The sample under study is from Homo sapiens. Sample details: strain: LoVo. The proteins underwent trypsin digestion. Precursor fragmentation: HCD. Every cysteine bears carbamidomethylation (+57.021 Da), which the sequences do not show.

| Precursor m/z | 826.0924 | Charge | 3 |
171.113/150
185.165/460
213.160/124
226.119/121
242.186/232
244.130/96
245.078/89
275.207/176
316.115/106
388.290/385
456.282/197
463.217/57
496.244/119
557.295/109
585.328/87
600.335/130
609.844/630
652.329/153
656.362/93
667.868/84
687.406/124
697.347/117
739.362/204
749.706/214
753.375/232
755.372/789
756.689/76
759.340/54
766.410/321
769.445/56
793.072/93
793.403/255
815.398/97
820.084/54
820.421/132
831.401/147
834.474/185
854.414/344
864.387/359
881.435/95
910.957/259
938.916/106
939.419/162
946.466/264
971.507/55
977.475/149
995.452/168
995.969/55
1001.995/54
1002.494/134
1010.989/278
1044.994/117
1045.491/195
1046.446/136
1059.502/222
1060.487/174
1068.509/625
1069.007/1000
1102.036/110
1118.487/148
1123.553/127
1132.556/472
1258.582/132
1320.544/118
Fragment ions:
y19++ iso1: 1069.01
y20+++: 755.37
y10++: 609.84
y19++: 1068.51
y20++: 1132.56
a2+: 185.17
y3+: 388.29
y15++: 854.41
y18++: 1010.99
y17++: 946.47
y16++: 910.96
y21+++ iso1: 793.40
internal IK: 242.19
y19-H2O++: 1059.50
b4+: 456.28
b19++ iso1: 1045.49
y7+: 834.47
y2+: 275.21
y18-NH3++: 1002.49
precursor-NH3+++: 820.42
b12+: 1258.58
y20-H2O++: 1123.55
b2+: 213.16
y6+: 687.41
b19++: 1044.99
internal DEA: 316.12
internal KD: 244.13
y21+++: 793.07
b6+: 656.36
internal DE: 245.08
b5+: 585.33
b7+: 769.45
b9+: 971.51
precursor-H2O+++: 820.08
y18-H2O++: 1002.00
Best candidate: VIKDEALSDGDDLRDFPSDLKK
Match confidence: confident, 99%
Calculated monoisotopic mass: 2475.2493 Da; Error: +2.5 ppm; Matched intensity: 67%; Organism: Homo sapiens; Precursor neutral mass: 2475.255 Da; Order not shown by the fragments: S8-D9, G10-D12, L13-D15, P17-D19